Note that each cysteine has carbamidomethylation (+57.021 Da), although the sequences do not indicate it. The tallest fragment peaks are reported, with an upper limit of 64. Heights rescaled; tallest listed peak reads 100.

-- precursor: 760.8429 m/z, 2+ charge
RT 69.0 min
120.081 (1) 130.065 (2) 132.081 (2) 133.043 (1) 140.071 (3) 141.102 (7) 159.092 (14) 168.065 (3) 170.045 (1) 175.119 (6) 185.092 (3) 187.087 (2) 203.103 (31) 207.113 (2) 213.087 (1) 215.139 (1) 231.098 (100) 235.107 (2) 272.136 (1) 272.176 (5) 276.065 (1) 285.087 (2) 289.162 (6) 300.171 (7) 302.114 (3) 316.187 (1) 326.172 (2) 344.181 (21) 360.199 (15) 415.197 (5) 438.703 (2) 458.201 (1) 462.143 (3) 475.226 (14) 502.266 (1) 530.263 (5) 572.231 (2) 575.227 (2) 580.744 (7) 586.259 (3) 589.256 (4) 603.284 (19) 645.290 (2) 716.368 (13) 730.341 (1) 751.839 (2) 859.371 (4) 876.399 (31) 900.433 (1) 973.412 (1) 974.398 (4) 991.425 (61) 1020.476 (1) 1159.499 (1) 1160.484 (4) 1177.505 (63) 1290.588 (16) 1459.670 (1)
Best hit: TEIWDCLQDANR 0.99
Explained intensity: 93%
Bond coverage: 10 of 11
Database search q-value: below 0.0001
Neutral mass: 1519.671 Da
Residues the ladder does not order: T1-E2
Peak labels:
133.04,imm. C(cam)
159.09,imm. W
175.12,y_1
203.10,a_2
213.09,b_2-H2O
231.10,b_2
272.14,y_2-NH3
272.18,int IW-CO
276.07,int DC
289.16,y_2
300.17,int IW
302.11,int WD
316.19,a_3
326.17,b_3-H2O
344.18,b_3
360.20,y_3
415.20,int IWD
438.70,y_7++
458.20,y_4-NH3
462.14,int WDC
475.23,y_4
502.27,a_4
530.26,b_4
575.23,int IWDC
580.74,y_9-NH3++
586.26,y_5-NH3
589.26,y_9++
603.28,y_5
645.29,b_5
716.37,y_6
751.84,precursor-H2O++
859.37,y_7-NH3
876.40,y_7
973.41,y_8-H2O
974.40,y_8-NH3
991.43,y_8
1159.50,y_9-H2O
1160.48,y_9-NH3
1177.51,y_9
1290.59,y_10

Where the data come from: Sample organism: Methylocystis hydrogenophila. Experimental condition: strain: SC2; material: cells. Enzymatic digestion was performed using trypsin. MS instrument: Q Exactive.